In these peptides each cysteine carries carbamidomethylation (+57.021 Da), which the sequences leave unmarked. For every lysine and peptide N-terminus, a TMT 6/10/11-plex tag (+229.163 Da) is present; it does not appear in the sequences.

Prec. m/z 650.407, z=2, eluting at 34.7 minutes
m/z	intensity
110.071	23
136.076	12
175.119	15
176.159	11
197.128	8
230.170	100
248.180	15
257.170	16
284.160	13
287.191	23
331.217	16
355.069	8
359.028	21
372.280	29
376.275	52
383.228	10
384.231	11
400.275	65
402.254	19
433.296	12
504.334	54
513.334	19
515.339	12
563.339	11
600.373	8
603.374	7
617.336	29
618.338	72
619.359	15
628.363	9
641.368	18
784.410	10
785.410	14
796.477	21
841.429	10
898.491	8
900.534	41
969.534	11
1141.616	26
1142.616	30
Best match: GLPALDGAK [firm]
Theoretical neutral mass: 1298.7964 Da
Backbone bonds with an ion: 5 of 8
Observed mass: 1298.799 Da
Residues the ladder does not order: P3-L5, G7-A8
Fragment matches: {"230.170": "cleaved tag", "400.275": "b2", "504.334": "y3", "376.275": "y1", "900.534": "y7", "372.280": "a2", "287.191": "b1", "796.477": "b6", "619.359": "y4"}

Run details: Taxon: Oceanidesulfovibrio marinus. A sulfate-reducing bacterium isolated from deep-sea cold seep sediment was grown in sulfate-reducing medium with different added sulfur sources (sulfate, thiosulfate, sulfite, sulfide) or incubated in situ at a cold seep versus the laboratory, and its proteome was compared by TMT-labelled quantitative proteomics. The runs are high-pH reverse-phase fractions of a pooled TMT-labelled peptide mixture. Conditions of this sample: run type: fraction series; strain: CS1; material: cells. Protein digestion was performed with trypsin. Mass spectrometer: Q Exactive Plus. Fragmentation method: HCD.